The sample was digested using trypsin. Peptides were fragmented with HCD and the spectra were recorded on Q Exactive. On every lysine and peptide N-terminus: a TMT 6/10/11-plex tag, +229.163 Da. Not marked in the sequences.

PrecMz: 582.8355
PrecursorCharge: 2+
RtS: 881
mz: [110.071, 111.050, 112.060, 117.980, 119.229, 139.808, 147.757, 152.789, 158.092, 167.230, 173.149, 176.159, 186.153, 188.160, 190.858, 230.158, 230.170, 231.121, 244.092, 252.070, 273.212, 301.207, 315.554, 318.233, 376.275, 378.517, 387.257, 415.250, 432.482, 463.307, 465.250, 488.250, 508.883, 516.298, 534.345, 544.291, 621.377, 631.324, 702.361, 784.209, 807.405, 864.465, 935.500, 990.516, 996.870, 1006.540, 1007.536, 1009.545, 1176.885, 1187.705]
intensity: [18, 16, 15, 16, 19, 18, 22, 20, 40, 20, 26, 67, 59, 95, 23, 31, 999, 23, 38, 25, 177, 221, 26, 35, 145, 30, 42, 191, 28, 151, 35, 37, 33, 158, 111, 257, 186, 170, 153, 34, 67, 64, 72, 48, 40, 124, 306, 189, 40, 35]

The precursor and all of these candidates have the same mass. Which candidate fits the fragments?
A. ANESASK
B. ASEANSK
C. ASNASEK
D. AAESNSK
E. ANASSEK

Option A, ANESASK.

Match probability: 0.99
Peaks accounted for:
- whole tag, 230.170
- NE internal, 244.092
- a1, 273.212
- b1, 301.207
- y1, 376.275
- a2, 387.257
- b2, 415.250
- y2, 463.307
- a3, 516.298
- y3, 534.345
- b3, 544.291
- y4, 621.377
- b4, 631.324
- b5, 702.361
- y6, 864.465